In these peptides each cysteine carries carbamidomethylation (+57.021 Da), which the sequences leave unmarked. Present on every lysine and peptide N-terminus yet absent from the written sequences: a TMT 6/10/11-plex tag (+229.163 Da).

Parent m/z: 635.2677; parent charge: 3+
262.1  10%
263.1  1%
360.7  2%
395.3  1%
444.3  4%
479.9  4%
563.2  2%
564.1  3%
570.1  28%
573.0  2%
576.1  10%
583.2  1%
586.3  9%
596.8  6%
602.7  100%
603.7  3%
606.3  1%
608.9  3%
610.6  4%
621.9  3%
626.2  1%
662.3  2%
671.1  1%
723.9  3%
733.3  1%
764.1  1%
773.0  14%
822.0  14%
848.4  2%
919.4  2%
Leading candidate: QRS[+79.9663]HS[+79.9663]AGEVGEDSR (very high)
Modified residues: phosphorylation on S3 and phosphorylation on S5
Theoretical neutral mass: 1902.7825 Da
Precursor mass error: -0.7 ppm
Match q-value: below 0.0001
Protein match: E3 ubiquitin-protein ligase HECW2 (Hecw2, Q6I6G8)
Protein's organism: Mus musculus
Stretches of unproven order: Q1-S5, G7-E8, V9-D12, S13-R14
Fragment matches: prec-H3PO4+++ (602.7); b12++ (822.0); b12-H3PO4++ (773.0); y2+ (262.1); b5-H3PO4++ (444.3); b6-H3PO4++ (479.9); b8++ (621.9); y9+ (919.4); y8+ (848.4)

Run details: Sample organism: Mus musculus. Sample details: material: striatum; treatment: L-DOPA; extract: phosphopeptide enrichment (Fe-NTA). Proteolysis was carried out with trypsin. Tandem mass spectra were obtained on Orbitrap Fusion by means of CID fragmentation. Expect fragment mass errors of up to 0.5 m/z.